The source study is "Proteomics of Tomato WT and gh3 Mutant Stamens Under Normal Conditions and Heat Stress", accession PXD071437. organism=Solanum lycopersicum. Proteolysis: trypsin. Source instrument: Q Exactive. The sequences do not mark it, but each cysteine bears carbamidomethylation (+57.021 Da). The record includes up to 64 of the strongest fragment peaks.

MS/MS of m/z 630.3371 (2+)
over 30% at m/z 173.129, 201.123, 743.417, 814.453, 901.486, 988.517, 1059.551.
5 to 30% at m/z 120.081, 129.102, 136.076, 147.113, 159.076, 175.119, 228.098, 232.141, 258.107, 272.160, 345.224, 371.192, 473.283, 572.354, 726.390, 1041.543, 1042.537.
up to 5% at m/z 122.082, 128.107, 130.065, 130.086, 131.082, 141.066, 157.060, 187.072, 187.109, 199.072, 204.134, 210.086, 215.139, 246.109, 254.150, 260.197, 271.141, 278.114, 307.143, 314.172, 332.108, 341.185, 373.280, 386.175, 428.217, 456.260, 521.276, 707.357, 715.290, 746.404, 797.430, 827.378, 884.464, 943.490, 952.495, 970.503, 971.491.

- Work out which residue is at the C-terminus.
  Arginine (R)

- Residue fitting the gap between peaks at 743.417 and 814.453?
  That is a gap of 71.036, so it matches alanine (A) (residue mass 71.037).

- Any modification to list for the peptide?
  Nope.

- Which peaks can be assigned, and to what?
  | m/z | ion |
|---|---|
| 175.119 | y1 +R |
| 232.141 | y2 +G |
| 345.224 | y3 +I |
| 473.283 | y4 +Q |
| 572.354 | y5 +V |
| 743.417 | y7 +NG |
| 814.453 | y8 +A |
| 901.486 | y9 +S |
| 988.517 | y10 +S |
| 1059.551 | y11 +A |
| 201.123 | b2 +SL |
| 272.160 | b3 +A |
| 456.260 | y4-NH3 |
| 726.390 | y7-NH3 |
| 797.430 | y8-NH3 |
| 884.464 | y9-NH3 |
| 970.503 | y10-H2O |
| 971.491 | y10-NH3 |
| 1041.543 | y11-H2O |
| 1042.537 | y11-NH3 |
| 521.276 | y11-H2O^2 |
| 254.150 | b3-H2O |
| 341.185 | b4-H2O |
| 428.217 | b5-H2O |
| 173.129 | a2 |
| 131.082 | int(AS-CO) |
| 141.066 | int(AS-H2O) |
| 159.076 | int(AS) |
| 228.098 | int(ASS-H2O) |
| 246.109 | int(ASS) |
| 271.141 | int(NGV) |

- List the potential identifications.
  {"SLASSANGVQIGR": "99%"}

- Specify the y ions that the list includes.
  y1, y2, y3, y4, y5, y7, y8, y9, y10 and y11.

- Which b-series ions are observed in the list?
  b2 and b3.

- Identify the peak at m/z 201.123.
  The peak at m/z 201.123 comes from b2, that is, the first 2 residues (SL), charge 1+.